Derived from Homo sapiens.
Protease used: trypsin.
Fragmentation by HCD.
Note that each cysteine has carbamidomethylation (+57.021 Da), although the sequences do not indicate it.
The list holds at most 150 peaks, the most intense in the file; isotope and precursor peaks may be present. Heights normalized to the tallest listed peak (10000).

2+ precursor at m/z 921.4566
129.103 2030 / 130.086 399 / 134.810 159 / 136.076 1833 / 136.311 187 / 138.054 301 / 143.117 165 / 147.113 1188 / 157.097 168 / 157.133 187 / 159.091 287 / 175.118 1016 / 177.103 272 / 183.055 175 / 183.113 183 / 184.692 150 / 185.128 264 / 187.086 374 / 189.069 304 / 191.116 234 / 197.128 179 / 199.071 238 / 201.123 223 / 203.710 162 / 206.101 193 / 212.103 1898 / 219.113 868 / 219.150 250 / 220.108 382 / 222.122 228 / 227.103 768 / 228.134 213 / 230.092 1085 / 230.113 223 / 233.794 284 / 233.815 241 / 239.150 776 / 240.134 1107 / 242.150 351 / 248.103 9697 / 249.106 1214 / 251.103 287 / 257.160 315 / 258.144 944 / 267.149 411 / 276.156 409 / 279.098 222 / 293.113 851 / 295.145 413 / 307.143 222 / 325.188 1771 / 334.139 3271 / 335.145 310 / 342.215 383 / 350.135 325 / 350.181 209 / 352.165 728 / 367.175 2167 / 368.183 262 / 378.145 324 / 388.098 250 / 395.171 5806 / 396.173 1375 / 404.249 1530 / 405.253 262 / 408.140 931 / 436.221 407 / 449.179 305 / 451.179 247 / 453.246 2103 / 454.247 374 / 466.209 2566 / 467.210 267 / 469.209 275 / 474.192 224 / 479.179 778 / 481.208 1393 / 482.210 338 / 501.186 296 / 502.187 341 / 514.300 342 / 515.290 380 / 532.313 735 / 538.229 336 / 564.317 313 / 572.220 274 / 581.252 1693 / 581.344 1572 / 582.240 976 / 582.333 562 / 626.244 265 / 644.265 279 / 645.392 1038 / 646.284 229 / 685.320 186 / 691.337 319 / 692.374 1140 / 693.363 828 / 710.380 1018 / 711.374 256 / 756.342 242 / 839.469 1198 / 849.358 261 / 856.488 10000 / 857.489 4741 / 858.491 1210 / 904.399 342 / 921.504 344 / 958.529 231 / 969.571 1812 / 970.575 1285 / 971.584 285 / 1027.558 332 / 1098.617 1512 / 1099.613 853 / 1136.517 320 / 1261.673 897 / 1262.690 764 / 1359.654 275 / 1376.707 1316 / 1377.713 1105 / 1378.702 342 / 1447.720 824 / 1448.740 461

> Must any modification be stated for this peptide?
Yes. The peptide carries the following: carbamylation on the N-terminus.

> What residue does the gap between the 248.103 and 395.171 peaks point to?
With a residue mass of 147.068, phenylalanine (F) matches the gap of 147.068.

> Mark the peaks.
y1-H2O (129.103), y1-NH3 (130.086), Imm-Y (136.076), y1 (147.113), FA-CO internal (191.116), PN internal (212.103), FA internal (219.113), a2 (220.108), NL internal (228.134), b2-H2O (230.092), LQ internal (242.150), b2 (248.103), b2+i (249.106), DY-CO internal (251.103), QK internal (257.160), y2-H2O (258.144), FF-CO internal (267.149), y2 (276.156), DY internal (279.098), YE internal (293.113), FF internal (295.145), IPN internal (325.188), FAD internal (334.139), FAD internal+i (335.145), ADY internal (350.135), a3 (367.175), b3 (395.171), b3+i (396.173), y3 (404.249), y3+i (405.253), DYE internal (408.140), PNLQ internal (453.246), PNLQ internal+i (454.247), b4 (466.209), b4+i (467.210), ADYE internal (479.179), FFAD internal (481.208), FFAD internal+i (482.210), y4-H2O (514.300), y4 (532.313), PNLQK internal (581.344), y5 (645.392), PNLQKE internal (710.380), y7-NH3 (839.469), y7 (856.488), y7+i (857.489), y7+2i (858.491), y8 (969.571), y8+i (970.575), y8+2i (971.584), y9 (1098.617), y9+i (1099.613), y10 (1261.673), y11 (1376.707), y11+i (1377.713)

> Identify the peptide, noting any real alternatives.
(carb)-GFFADYEIPNLQKEK - confident, 99%